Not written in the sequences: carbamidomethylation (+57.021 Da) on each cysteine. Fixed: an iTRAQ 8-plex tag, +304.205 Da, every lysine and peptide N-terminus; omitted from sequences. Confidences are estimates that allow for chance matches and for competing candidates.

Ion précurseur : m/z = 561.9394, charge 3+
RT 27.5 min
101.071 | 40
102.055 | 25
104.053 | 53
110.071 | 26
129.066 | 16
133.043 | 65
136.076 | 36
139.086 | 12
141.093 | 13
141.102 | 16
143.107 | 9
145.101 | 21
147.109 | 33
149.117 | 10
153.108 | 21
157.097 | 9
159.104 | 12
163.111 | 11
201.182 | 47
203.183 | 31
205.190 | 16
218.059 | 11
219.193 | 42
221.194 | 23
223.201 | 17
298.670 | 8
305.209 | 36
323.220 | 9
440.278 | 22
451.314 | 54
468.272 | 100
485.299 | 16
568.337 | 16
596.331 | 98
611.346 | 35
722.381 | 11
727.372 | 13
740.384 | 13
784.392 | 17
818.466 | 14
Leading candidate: YQMGCECK
Reliability: high, 99%
PTMs: only the fixed ones
Calculated mass: 1682.8040 Da
Precursor error: -4.5 ppm
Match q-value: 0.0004
Neutral mass: 1682.796 Da
Order not shown by the fragments: none
Labelled peaks: 101.071 [Q immonium] | 102.055 [E immonium] | 104.053 [M immonium] | 133.043 [C(cam) immonium] | 136.076 [Y immonium] | 218.059 [int(GC)] | 305.209 [whole tag] | 440.278 [a1] | 451.314 [y1] | 468.272 [b1] | 568.337 [a2] | 596.331 [b2] | 611.346 [y2] | 722.381 [y3-H2O] | 727.372 [b3] | 740.384 [y3] | 784.392 [b4]

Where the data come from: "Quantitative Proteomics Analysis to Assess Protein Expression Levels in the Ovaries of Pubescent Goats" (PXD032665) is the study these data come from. In terms of species, the sample is from Capra hircus. Sample conditions: strain: Anhui white goat; material: ovary; itraq mix: prepubertal and pubertal ovaries. The digest was prepared with trypsin. Acquisition was done on Q Exactive HF.